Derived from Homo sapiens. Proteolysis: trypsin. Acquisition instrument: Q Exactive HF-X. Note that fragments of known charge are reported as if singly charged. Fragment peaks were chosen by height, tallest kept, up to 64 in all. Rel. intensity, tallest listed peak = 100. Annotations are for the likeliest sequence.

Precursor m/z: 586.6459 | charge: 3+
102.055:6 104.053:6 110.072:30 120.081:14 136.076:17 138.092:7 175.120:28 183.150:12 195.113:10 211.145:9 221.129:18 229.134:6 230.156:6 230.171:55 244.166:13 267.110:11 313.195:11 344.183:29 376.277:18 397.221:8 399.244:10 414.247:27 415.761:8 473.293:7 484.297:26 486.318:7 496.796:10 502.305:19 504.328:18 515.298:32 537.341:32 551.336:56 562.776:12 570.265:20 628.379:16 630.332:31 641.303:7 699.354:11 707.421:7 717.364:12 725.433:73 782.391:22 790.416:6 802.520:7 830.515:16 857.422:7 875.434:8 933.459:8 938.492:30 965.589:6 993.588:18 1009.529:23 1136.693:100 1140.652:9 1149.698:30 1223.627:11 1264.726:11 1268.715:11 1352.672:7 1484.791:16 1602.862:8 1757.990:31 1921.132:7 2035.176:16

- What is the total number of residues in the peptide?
  It has 16 residues.

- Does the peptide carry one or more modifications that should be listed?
  Yes. To be listed: a TMT 6/10/11-plex tag on the N-terminus.

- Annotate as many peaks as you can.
  725.433 → y7
230.171 → intact tag
630.332 → b4
175.120 → y1
414.247 → y4
628.379 → y6
717.364 → b5
699.354 → b5-H2O
875.434 → b7
397.221 → y4-NH3
707.421 → y7-H2O
857.422 → b7-H2O

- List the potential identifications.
  - (+229.16)-GLDDSTGGTPLTPAAR, probability 99%